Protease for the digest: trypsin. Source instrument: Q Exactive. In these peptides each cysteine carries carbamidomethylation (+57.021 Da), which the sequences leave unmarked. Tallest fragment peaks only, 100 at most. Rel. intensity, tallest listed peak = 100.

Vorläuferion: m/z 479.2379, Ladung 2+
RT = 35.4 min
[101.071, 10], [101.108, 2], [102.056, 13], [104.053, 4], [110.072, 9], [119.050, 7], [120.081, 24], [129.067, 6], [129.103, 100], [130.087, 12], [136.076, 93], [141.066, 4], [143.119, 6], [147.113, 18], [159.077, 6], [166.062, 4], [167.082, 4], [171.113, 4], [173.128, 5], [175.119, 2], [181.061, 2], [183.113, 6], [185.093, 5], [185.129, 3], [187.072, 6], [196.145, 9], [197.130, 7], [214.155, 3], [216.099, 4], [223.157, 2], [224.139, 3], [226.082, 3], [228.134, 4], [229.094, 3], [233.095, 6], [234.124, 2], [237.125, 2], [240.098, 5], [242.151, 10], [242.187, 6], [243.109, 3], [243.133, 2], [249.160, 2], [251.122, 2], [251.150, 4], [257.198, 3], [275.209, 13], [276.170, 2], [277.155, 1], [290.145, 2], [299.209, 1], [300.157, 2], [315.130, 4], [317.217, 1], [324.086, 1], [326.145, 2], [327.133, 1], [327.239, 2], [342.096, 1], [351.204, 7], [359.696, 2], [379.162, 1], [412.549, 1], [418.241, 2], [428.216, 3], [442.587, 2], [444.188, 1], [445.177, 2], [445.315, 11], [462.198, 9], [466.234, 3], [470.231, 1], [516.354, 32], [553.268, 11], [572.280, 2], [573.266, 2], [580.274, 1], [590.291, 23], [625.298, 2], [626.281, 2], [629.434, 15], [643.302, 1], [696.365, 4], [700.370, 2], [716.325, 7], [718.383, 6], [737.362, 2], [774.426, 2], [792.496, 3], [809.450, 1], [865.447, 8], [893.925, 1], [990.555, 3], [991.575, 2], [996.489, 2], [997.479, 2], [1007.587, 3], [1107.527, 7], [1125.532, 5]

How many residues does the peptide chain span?
8 residues.

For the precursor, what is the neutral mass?
The m/z less the proton mass (1.00728), all multiplied by 2, is 956.461 Da.

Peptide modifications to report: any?
No modification to report.

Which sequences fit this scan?
* QLYSDGFK [high]

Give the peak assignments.
101.071 (a1), 101.108 (immonium K), 120.081 (immonium F), 129.103 (y1-H2O), 130.087 (y1-NH3), 136.076 (immonium Y), 147.113 (y1), 214.155 (a2), 224.139 (b2-H2O), 242.151 (b2), 276.170 (y2-H2O), 277.155 (y2-NH3), 351.204 (y3), 466.234 (y4), 470.231 (p-H2O++), 553.268 (y5), 716.325 (y6)
Probably co-isolated: LGEQNTYIAGLKK/3 at m/z 478.94, with 171.113 (b2), 275.209 (y2), 300.157 (b3), 428.216 (b4), 445.315 (y4), 516.354 (y5), 629.434 (y6), 1007.587 (y9)